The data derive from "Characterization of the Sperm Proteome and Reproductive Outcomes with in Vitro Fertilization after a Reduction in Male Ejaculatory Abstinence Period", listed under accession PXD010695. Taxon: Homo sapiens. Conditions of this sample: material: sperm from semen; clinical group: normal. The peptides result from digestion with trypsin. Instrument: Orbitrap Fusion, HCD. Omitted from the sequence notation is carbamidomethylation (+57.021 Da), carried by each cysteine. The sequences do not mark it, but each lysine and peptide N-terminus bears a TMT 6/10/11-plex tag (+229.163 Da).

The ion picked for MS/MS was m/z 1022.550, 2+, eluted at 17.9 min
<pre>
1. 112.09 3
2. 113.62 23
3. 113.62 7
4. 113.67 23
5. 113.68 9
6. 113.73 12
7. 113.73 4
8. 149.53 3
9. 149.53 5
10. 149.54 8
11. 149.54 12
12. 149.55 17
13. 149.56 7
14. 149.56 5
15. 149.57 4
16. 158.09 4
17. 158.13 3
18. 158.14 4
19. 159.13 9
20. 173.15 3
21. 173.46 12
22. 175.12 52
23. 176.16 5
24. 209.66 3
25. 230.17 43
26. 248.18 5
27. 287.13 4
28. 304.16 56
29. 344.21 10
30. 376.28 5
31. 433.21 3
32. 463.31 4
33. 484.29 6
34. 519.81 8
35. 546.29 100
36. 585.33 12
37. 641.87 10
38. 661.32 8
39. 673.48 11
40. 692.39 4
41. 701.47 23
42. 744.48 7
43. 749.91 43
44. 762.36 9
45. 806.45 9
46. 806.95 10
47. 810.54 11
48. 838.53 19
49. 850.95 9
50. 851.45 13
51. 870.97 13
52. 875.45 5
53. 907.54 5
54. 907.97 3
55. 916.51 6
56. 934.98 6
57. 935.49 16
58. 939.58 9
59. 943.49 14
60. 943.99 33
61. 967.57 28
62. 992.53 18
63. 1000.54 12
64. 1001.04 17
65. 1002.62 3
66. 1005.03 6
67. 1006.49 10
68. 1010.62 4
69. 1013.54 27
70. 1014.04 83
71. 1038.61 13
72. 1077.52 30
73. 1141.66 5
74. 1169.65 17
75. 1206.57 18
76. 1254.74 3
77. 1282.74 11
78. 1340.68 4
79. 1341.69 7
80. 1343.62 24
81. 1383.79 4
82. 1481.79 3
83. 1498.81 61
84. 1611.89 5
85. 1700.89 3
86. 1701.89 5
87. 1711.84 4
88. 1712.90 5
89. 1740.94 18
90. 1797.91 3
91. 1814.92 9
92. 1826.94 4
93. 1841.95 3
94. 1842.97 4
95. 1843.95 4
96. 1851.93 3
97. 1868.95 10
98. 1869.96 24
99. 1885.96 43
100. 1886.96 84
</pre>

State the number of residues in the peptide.
Residues: 13.

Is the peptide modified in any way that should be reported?
Modifications to report: none.

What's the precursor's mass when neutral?
Neutral mass: 2043.085 Da; formula: (m/z − 1.00728) × 2.

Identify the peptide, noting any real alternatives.
* NKHEAMITDLEER | 99%

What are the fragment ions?
ion	m/z
imm(R-NH3)	112.09
y1-NH3	158.09
y1	175.12
tag ion	230.17
y2-NH3	287.13
y2	304.16
b1	344.21
y3	433.21
y4	546.29
b6^2	585.33
b7^2	641.87
y5	661.32
a2	673.48
b8^2	692.39
b2	701.47
b9^2	749.91
y6	762.36
b10^2	806.45
b10^2 iso1	806.95
a3	810.54
b3	838.53
y12^2	850.95
y12^2 iso1	851.45
b11^2	870.97
y7	875.45
b12^2	935.49
a4	939.58
b4	967.57
y8	1006.49
a5	1010.62
precursor-H2O^2	1013.54
precursor-NH3^2	1014.04
b5	1038.61
y9	1077.52
a6	1141.66
b6	1169.65
y10	1206.57
a7	1254.74
b7	1282.74
y11	1343.62
b8	1383.79
b9-NH3	1481.79
b9	1498.81
b10	1611.89
y12	1700.89
y12 iso1	1701.89
b11	1740.94

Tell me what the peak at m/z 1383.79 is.
Identity of m/z 1383.79: b8 - the first 8 residues (NKHEAMIT), charge 1+.